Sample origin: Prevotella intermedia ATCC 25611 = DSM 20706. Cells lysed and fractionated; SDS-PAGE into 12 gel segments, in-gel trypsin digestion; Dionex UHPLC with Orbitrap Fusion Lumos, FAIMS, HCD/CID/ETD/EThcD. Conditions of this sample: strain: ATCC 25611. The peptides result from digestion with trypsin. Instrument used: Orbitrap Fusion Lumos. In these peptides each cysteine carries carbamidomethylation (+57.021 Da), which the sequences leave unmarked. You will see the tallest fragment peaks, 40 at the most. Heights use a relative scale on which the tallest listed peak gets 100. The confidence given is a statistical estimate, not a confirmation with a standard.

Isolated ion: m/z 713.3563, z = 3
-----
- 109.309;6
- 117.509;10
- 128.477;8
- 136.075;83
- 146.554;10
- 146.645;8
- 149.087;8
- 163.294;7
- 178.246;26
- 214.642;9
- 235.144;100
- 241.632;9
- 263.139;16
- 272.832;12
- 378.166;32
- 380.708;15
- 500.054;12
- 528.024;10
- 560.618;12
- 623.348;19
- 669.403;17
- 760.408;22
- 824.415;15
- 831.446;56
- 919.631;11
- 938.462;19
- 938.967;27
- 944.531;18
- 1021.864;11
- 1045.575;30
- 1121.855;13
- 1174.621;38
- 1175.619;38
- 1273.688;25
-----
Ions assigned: 235.144 (a2) | 136.075 (immonium Y) | 831.446 (y7) | 1175.619 (y10 isotope) | 1174.621 (y10) | 378.166 (b3) | 1045.575 (y9) | 938.967 (y16++ isotope) | 1273.688 (y11) | 760.408 (y6) | 623.348 (y5) | 938.462 (y16++) | 944.531 (y8) | 263.139 (b2) | 380.708 (y6++) | 824.415 (y14++)
Likeliest peptide: YVDLNEMVETIAHSFTLR
Certainty: 99%
Alternatives: none
PTMs: none
Error: -2.0 ppm
Intensity explained: 73%
Cleavages seen: 10 of 17
Order not shown by the fragments: Y1-V2, N5-M7, S14-R18